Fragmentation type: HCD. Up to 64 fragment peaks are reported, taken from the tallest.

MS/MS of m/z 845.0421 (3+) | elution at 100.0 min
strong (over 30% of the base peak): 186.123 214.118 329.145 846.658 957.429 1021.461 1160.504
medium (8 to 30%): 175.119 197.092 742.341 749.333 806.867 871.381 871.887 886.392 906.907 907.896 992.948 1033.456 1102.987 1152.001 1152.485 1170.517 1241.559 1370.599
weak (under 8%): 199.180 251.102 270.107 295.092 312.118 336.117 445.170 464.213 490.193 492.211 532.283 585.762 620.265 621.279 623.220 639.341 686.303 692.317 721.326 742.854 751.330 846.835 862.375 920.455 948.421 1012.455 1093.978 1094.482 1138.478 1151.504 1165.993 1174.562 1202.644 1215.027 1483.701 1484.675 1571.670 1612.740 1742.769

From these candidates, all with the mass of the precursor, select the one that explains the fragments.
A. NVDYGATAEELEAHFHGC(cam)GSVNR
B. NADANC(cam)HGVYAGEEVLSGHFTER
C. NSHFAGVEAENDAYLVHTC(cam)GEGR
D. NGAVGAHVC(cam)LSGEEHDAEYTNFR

(A)
Match counts for b and y ions: 26 for A, 2 for B, 2 for C and 2 for D.

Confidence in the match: 0.99
Annotation: y1 +R at 175.119, y5 at 532.283, y6 +C(cam) at 692.317, y7 +G at 749.333, y8 +H at 886.392, y9 +F at 1033.456, y10 +H at 1170.517, y10^2 at 585.762, y11 +A at 1241.559, y11^2 at 621.279, y12 +E at 1370.599, y13 +L at 1483.701, y13^2 at 742.341, y14 +E at 1612.740, y14^2 at 806.867, y15^2 +E at 871.381, y16^2 +A at 906.907, y17^2 +T at 957.429, y18^2 +A at 992.948, y19^2 +G at 1021.461, y20^2 +Y at 1102.987, y21^2 +D at 1160.504, b2 +NV at 214.118, b3 +D at 329.145, b4 +Y at 492.211, b6 +GA at 620.265, y15-H2O^2 at 862.375, y17-H2O^2 at 948.421, y19-H2O^2 at 1012.455, y20-H2O^2 at 1093.978, y20-NH3^2 at 1094.482, y21-H2O^2 at 1151.504, y21-NH3^2 at 1152.001, b2-NH3 at 197.092, b3-NH3 at 312.118, a2 at 186.123, a4 at 464.213, int DYG at 336.117, y15^2+i at 871.887